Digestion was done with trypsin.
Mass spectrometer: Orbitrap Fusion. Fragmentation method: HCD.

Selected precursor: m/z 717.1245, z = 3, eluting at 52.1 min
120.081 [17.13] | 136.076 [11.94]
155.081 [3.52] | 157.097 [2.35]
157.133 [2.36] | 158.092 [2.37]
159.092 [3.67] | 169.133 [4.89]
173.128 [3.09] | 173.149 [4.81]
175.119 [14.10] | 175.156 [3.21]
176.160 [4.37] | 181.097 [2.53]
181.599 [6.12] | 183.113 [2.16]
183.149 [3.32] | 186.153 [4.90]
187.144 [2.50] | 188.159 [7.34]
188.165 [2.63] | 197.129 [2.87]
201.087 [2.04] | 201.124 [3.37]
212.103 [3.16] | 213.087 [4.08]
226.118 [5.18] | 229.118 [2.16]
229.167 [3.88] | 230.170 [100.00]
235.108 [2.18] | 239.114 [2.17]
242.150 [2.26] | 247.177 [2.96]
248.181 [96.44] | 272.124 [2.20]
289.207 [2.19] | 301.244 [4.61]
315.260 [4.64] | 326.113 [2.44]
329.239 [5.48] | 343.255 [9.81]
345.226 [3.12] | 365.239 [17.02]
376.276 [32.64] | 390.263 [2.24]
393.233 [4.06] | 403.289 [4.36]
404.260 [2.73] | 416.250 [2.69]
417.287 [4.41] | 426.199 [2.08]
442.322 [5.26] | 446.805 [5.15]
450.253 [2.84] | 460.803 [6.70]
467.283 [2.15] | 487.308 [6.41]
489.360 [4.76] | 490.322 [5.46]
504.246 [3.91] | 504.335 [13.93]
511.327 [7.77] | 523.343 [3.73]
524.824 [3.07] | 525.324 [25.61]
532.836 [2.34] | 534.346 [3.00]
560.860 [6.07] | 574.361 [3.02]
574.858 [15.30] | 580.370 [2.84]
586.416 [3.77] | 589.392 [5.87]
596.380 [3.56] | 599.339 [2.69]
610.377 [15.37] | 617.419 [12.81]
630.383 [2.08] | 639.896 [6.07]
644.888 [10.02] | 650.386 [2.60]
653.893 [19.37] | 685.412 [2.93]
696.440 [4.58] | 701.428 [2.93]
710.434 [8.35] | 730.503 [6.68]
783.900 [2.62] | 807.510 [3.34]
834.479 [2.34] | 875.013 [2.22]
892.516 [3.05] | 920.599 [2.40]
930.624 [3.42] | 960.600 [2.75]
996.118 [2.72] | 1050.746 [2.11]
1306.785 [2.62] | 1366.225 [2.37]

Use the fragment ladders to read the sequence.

The precursor appears at m/z 717.1245 with charge 3+; its neutral mass is 2148.352 Da.

The y series goes from the C-terminus, and its starting value is water plus a proton (19.018):
y1 376.276: +357.258 = K(+229.16)
y2 504.335: +128.059 = Q
y3 617.419: +113.084 = L/I
y4 730.503: +113.084 = L/I
y6 930.624: +200.121 = possibly L/I + S, or T + V (order not shown)
Last y -> MH+ (whole peptide): 1218.73 = a gap (residues unknown)

Stepping through the b ions from the N-terminus, beginning from a proton (1.007):
b1 393.233: +392.226 = Y with the terminal +229.16
b2 450.253: +57.020 = G
b3 807.510: +357.257 = K(+229.16)
b4 920.599: +113.089 = L/I
b(n) 1306.785: +386.186 = a gap (residues unknown)

b 920.599 plus y 930.624 differs from the neutral mass plus two protons by 299.14 = a gap (residues unknown)
b 1306.785 plus y 930.624 differs from the neutral mass plus two protons by 87.04 = S
b 1306.785 plus y 730.503 differs from the neutral mass plus two protons by 113.08 = L/I

That gives [TMT6plex]-YGK[TMT6plex]L<299.14>SLLLQK[TMT6plex]; these steps do not settle the rest. Mass does not tell L from I, so L stands for either.

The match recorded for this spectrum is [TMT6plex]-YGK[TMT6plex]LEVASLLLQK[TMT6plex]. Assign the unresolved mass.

EVA accounts for the 299.14 gap (calc. 299.148).
The whole peptide comes to 2148.349 Da, against 2148.352 measured.

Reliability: very high
Peak identities: 136.08 imm(Y), 230.17 whole tag, 365.24 a1, 376.28 y1, 393.23 b1, 404.26 b3(2+), 450.25 b2, 460.80 b4(2+), 487.31 y2-NH3, 504.34 y2, 525.32 b5(2+), 574.86 b6(2+), 610.38 b7(2+), 617.42 y3, 644.89 b8-H2O(2+), 653.89 b8(2+), 701.43 b9-H2O(2+), 710.43 b9(2+), 730.50 y4, 807.51 b3, 920.60 b4, 930.62 y6, 1306.79 b8